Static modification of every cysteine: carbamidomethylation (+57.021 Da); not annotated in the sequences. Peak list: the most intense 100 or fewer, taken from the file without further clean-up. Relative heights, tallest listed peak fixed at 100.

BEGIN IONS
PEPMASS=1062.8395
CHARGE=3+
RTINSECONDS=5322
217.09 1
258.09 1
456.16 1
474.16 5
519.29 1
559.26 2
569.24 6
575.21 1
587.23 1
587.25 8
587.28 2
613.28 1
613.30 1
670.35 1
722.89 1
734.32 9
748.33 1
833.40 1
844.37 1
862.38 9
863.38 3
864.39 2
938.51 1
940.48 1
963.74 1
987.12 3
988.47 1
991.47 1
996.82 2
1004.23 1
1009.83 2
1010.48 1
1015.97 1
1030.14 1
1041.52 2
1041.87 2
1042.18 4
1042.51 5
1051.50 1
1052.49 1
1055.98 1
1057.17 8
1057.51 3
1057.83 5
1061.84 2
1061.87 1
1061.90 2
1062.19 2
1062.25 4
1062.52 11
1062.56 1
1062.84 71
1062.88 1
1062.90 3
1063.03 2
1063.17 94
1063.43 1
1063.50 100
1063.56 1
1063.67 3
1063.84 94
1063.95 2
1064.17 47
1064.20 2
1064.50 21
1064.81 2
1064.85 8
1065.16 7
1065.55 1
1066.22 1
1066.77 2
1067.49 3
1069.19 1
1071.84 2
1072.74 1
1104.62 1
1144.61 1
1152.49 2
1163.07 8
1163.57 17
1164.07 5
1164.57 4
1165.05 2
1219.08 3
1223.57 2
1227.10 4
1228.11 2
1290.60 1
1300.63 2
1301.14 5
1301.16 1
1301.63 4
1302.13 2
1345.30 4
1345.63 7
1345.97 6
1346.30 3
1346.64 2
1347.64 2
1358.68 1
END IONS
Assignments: y10 (1223.57), y21 2+ (1163.07), y22 2+ (1227.10), y23 2+ (1300.63), b2 (258.09), b4 (474.16), b5 (587.25), b6 (734.32), b7 (862.38), y18-H2O 2+ (988.47), b4-H2O (456.16), b5-H2O (569.24), b7-H2O (844.37), a5 (559.26), parent-NH3 3+ (1057.17), parent 3+ (1062.84), b7 isotope (863.38), b7 2nd isotope (864.39), parent-NH3 3+ isotope (1057.51), y21 2+ isotope (1163.57), y21 2+ 2nd isotope (1164.07), y21 2+ 3rd isotope (1164.57), y23 2+ isotope (1301.14), y23 2+ 2nd isotope (1301.63), y23 2+ 3rd isotope (1302.13)
Interpretation: CPESLFQPSFLGMEVAGIHETTFNSIM[Oxidation]K
P(correct): 85%
Other possibilities: CPESLFQPSFLGM[Oxidation]EVAGIHETTFNSIMK 5%
Theoretical neutral mass: 3185.4872 Da | Error: +3.0 ppm | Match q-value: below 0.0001 | Observed mass: 3185.497 Da

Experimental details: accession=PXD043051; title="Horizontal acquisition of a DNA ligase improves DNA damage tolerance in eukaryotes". Species: Adineta vaga. Experimental condition: material: whole animal soluble protein extract. The proteins underwent trypsin digestion. The instrument in this experiment was timsTOF Pro.